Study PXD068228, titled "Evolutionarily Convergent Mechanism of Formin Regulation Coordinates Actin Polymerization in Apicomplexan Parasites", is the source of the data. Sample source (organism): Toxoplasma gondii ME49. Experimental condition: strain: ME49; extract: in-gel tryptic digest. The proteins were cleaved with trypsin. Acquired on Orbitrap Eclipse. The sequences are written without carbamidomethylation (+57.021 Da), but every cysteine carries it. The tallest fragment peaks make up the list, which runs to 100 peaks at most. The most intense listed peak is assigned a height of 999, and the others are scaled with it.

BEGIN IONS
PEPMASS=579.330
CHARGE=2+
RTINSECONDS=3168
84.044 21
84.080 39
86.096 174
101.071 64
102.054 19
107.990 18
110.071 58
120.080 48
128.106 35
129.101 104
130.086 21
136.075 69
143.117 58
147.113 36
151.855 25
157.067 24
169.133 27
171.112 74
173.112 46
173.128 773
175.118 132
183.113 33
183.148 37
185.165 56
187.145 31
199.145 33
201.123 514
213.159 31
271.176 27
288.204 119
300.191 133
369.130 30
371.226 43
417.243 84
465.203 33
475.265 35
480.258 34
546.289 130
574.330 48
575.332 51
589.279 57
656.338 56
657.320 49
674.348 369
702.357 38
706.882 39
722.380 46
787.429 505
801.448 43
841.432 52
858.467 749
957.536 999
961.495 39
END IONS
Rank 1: TVVALQEEIR
Est. probability: 0.99
Formula: C50H88N14O17
Matched intensity: 81%
Species: Toxoplasma gondii
Peak assignments: 175.12 -> y1 +R | 288.20 -> y2 +I | 417.24 -> y3 +E | 546.29 -> y4 +E | 674.35 -> y5 +Q | 787.43 -> y6 +L | 858.47 -> y7 +A | 957.54 -> y8 +V | 201.12 -> b2 +TV | 300.19 -> b3 +V | 371.23 -> b4 +A | 271.18 -> y2-17 | 656.34 -> y5-18 | 657.32 -> y5-17 | 841.43 -> y7-17 | 183.11 -> b2-18 | 173.13 -> a2 | 143.12 -> internal-VA-28 | 171.11 -> internal-VA | 199.15 -> internal-VV | 84.04 -> imm E-18 | 86.10 -> imm L/I | 101.07 -> imm Q | 102.05 -> imm E